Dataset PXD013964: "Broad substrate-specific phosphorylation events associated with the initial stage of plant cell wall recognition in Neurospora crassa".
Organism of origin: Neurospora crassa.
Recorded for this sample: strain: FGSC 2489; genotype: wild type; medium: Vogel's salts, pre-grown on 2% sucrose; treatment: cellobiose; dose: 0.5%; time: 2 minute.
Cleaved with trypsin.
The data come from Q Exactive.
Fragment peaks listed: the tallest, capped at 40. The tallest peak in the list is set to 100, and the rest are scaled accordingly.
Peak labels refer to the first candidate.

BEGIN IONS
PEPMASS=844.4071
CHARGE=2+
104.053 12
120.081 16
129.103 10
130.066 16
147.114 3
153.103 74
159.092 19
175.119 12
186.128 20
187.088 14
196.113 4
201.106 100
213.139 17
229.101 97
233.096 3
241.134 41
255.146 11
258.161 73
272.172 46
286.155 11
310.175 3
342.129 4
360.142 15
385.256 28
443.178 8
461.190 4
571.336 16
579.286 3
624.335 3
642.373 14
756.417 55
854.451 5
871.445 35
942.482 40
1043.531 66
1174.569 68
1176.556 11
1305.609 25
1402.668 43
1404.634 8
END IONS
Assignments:
| m/z | ion |
|---|---|
| 175.119 | y1 |
| 272.172 | y2 |
| 385.256 | y3 |
| 571.336 | y4 |
| 642.373 | y5 |
| 756.417 | y6 |
| 871.445 | y7 |
| 942.482 | y8 |
| 1043.531 | y9 |
| 1174.569 | y10 |
| 1305.609 | y11 |
| 1402.668 | y12 |
| 286.155 | b2 |
| 255.146 | y2-NH3 |
| 258.161 | a2 |
| 201.106 | int(PM-CO) |
| 229.101 | int(PM) |
| 233.096 | int(MT) |
| 360.142 | int(PMM) |
| 461.190 | int(PMMT) |
| 104.053 | immonium M |
| 159.092 | immonium W |
Assignment: WVPMMTADNAWLPR
Probability: 99%
Runners-up: none in contention
Modified residues: none
Formula: C77H114N20O19S2
Explained intensity: 75%
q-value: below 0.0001
Source protein: Elongation factor 3 (NCU07922, Q7S9Z6)
Order taken from the database: W1-V2